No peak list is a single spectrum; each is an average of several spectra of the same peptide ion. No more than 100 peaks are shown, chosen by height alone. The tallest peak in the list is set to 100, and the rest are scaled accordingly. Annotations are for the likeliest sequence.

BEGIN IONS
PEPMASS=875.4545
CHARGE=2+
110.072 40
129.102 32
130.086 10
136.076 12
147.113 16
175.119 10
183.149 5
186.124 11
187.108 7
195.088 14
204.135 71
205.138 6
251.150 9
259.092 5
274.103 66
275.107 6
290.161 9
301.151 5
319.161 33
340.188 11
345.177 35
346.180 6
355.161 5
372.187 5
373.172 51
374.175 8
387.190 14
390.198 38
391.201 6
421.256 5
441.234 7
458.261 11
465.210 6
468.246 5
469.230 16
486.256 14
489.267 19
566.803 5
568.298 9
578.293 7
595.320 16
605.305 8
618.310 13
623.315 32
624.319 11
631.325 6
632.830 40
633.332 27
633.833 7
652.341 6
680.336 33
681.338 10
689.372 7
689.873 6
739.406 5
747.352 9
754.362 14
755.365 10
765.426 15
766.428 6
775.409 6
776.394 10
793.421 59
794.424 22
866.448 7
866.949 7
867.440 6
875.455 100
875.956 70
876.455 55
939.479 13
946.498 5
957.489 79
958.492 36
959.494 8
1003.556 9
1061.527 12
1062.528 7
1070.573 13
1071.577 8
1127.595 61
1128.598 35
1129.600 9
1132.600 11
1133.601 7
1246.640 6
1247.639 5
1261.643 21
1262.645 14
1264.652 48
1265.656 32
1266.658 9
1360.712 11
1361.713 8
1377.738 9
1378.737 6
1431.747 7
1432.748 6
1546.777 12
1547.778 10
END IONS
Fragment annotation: {"147.113": "y1 +K", "204.135": "y2 +G", "319.161": "y3 +D", "390.198": "y4 +A", "489.267": "y5 +V", "618.310": "y6 +E", "747.352": "y7 +E", "957.489": "y9 +PL", "1070.573": "y10 +L", "1127.595": "y11 +G", "1264.652": "y12 +H", "632.830": "y12++", "1377.738": "y13 +I", "689.372": "y13++", "274.103": "b3 +TGD", "373.172": "b4 +V", "486.256": "b5 +I", "623.315": "b6 +H", "680.336": "b7 +G", "793.421": "b8 +L", "1003.556": "b10 +PL", "1132.600": "b11 +E", "566.803": "b11++", "1261.643": "b12 +E", "631.325": "b12++", "1360.712": "b13 +V", "1431.747": "b14 +A", "1546.777": "b15 +D", "129.102": "y1-H2O", "130.086": "y1-NH3", "186.124": "y2-H2O", "187.108": "y2-NH3", "301.151": "y3-H2O", "372.187": "y4-H2O", "939.479": "y9-H2O", "1246.640": "y12-H2O", "355.161": "b4-H2O", "468.246": "b5-H2O", "605.305": "b6-H2O", "775.409": "b8-H2O", "345.177": "a4", "458.261": "a5", "595.320": "a6", "652.341": "a7", "765.426": "a8", "866.448": "p-H2O++", "875.455": "p++", "195.088": "internal HG", "251.150": "internal IH", "259.092": "internal EE", "340.188": "internal PLE", "421.256": "internal IHGL", "469.230": "internal PLEE", "568.298": "internal PLEEV", "110.072": "H immonium", "205.138": "y2 13C", "275.107": "b3 13C", "346.180": "a4 13C", "374.175": "b4 13C", "391.201": "y4 13C", "624.319": "b6 13C", "633.332": "y12++ 13C", "633.833": "y12++ 13C2", "681.338": "b7 13C", "689.873": "y13++ 13C", "766.428": "a8 13C", "794.424": "b8 13C", "866.949": "p-H2O++ 13C", "867.440": "p-H2O++ 13C2", "875.956": "p++ 13C", "876.455": "p++ 13C2", "958.492": "y9 13C", "959.494": "y9 13C2", "1071.577": "y10 13C", "1128.598": "y11 13C", "1129.600": "y11 13C2", "1133.601": "b11 13C", "1247.639": "y12-H2O 13C", "1262.645": "b12 13C", "1265.656": "y12 13C", "1266.658": "y12 13C2", "1361.713": "b13 13C", "1378.737": "y13 13C", "1432.748": "b14 13C", "1547.778": "b15 13C"}
Ranking:
1. TGDVIHGLPLEEVADGK: almost certain
Formula: C76H124N20O27
Backbone bonds with an ion: 13 of 16

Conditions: Organism: Escherichia coli. Precursor fragmentation: HCD.